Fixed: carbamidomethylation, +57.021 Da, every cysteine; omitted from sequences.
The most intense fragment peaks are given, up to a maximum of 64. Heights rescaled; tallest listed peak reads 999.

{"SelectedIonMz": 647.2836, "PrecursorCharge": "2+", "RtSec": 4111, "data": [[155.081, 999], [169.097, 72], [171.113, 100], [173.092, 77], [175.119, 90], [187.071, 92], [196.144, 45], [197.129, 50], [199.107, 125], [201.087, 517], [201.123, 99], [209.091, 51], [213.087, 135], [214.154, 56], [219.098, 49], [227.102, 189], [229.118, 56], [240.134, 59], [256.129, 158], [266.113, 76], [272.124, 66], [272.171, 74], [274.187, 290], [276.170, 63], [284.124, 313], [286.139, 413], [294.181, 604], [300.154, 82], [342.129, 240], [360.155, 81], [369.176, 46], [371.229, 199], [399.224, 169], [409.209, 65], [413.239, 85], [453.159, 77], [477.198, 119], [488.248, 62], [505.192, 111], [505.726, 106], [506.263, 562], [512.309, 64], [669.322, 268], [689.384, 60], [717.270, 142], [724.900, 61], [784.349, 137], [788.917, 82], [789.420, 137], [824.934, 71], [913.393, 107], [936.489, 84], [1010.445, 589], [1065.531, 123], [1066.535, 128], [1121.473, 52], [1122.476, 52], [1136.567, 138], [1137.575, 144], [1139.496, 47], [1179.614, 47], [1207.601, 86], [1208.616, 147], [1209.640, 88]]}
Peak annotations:
- 294.181: y2
- 409.209: y3
- 506.263: y4
- 669.322: y5
- 784.349: y6
- 913.393: y7
- 1010.445: y8
- 505.726: y8(2+)
- 1139.496: y9
- 155.081: b2
- 284.124: b3
- 276.170: y2-H2O
- 488.248: y4-H2O
- 1121.473: y9-H2O
- 266.113: b3-H2O
- 256.129: a3
- 199.107: int PE-CO
- 209.091: int PE-H2O
- 213.087: int PD
- 227.102: int PE
- 342.129: int PED
- 360.155: int PDF
- 505.192: int PEDY
- 717.270: int PEDYPD
- 1122.476: y9-H2O 13C
Top hit: GPEPEDYPDFK
Estimated confidence: very strong, 99%
Molecular formula: C59H80N12O21; Monoisotopic mass: 1292.5561 Da; Error: -2.7 ppm; Intensity explained: 55%; Bonds covered: 8 of 10; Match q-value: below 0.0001; Protein match: N-acetyltransferase domain-containing protein (SPO3251, Q5LNF4); Position in protein: 17-27; Measured neutral mass: 1292.553 Da; Order taken from the database: G1-P2, F10-K11

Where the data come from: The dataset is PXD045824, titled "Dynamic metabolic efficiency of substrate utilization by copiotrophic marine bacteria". Species listed for the study: Alteromonas macleodii and Ruegeria pomeroyi DSS-3. Sample details: strain: DSS-3; material: cells; medium: acetate. Protease used: trypsin. Instrument = Orbitrap Fusion.